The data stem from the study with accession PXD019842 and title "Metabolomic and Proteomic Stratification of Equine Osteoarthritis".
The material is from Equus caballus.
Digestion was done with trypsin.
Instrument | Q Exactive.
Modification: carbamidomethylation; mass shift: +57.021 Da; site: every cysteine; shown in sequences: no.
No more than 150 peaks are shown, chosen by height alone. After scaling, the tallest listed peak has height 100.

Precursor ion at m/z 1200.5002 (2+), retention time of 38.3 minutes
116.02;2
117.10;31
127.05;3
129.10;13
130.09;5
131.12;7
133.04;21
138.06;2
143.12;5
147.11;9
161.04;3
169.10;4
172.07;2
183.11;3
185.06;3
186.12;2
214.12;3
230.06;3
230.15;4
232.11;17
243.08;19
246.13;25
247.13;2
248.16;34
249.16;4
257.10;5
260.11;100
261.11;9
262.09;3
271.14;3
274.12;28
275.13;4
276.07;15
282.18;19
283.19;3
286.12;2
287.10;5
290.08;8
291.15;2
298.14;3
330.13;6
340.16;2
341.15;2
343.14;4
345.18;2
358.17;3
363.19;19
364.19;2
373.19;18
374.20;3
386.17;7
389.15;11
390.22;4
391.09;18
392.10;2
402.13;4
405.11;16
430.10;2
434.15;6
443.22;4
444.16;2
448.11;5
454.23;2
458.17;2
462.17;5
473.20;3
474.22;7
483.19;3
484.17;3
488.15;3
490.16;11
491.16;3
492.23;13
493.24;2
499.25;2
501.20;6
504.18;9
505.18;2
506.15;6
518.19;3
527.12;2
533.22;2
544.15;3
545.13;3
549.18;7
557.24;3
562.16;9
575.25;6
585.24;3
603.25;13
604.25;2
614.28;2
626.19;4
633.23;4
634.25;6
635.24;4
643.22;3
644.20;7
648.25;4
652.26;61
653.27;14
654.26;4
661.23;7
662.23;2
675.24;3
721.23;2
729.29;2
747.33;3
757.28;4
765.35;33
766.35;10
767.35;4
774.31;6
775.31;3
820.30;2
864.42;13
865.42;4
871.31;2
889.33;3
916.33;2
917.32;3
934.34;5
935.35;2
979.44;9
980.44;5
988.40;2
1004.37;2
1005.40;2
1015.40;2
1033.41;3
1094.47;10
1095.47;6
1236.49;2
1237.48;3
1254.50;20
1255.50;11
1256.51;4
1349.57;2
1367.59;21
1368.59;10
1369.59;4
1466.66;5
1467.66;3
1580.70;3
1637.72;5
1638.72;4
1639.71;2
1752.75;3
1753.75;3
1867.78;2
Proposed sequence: VCICDN[Deamidated]GNVLCDDVICEDTK - 99%
Monoisotopic mass: 2398.9749 Da
Cleavages seen: 18 of 19
Protein's organism: Equus caballus
Order taken from the database: V1-C2
Fragment annotation: 260.11 -> b2 | 652.26 -> y5 | 248.16 -> y2 | 765.35 -> y6 | 274.12 -> int. CI | 246.13 -> int. CI-CO | 1367.59 -> y11 | 133.04 -> immonium C(cam) | 1254.50 -> y10 | 363.19 -> y3 | 373.19 -> b3 | 391.09 -> int. CDN[Deamidated] | 232.11 -> a2 | 405.11 -> int. CED | 276.07 -> int. CD | 653.27 -> y5 M+1 | 492.23 -> y4 | 864.42 -> y7 | 129.10 -> y1-H2O | 1255.50 -> y10 M+1 | 490.16 -> int. CDDV | 389.15 -> int. ICD | 1368.59 -> y11 M+1 | 1094.47 -> y9 | 766.35 -> y6 M+1 | 504.18 -> int. ICDN[Deamidated] | 979.44 -> y8 | 261.11 -> b2 M+1 | 147.11 -> y1 | 290.08 -> int. CE | 549.18 -> int. CICD | 386.17 -> int. N[Deamidated]GNV | 474.22 -> y4-H2O | 506.15 -> int. CEDT | 634.25 -> y5-H2O | 1095.47 -> y9 M+1 | 434.15 -> int. CIC | 330.13 -> int. DDV | 130.09 -> y1-NH3 | 287.10 -> int. N[Deamidated]GN | 448.11 -> int. CDN[Deamidated]G | 1637.72 -> y14 | 980.44 -> y8 M+1 | 1466.66 -> y12 | 934.34 -> b8 | 1256.51 -> y10 M+2 | 230.15 -> y2-H2O | 1369.59 -> y11 M+2 | 1638.72 -> y14 M+1 | 865.42 -> y7 M+1 | 402.13 -> int. DN[Deamidated]GN | 648.25 -> b5 | 635.24 -> y5-NH3 | 767.35 -> y6 M+2 | 249.16 -> y2 M+1 | 275.13 -> int. CI M+1 | 443.22 -> int. DDVI | 1752.75 -> y15 | 1033.41 -> b9 | 518.19 -> int. ICED | 1467.66 -> y12 M+1 | 1580.70 -> y13 | 1753.75 -> y15 M+1 | 491.16 -> int. CDDV M+1 | 747.33 -> y6-H2O | 374.20 -> b3 M+1 | 262.09 -> int. CE-CO | 214.12 -> int. NV | 917.32 -> b8-NH3 | 271.14 -> int. GNV | 1237.48 -> y10-NH3 | 493.24 -> y4 M+1 | 505.18 -> int. ICDN[Deamidated] M+1 | 1236.49 -> y10-H2O | 1015.40 -> b9-H2O | 533.22 -> b4 | 247.13 -> int. CI-CO M+1 | 172.07 -> int. GN | 1005.40 -> y17-H2O^2 | 345.18 -> y3-H2O | 916.33 -> b8-H2O | 1349.57 -> y11-H2O | 364.19 -> y3 M+1 | 186.12 -> int. NV-CO | 1867.78 -> y16 | 820.30 -> b7 | 392.10 -> int. CDN[Deamidated] M+1 | 935.35 -> b8 M+1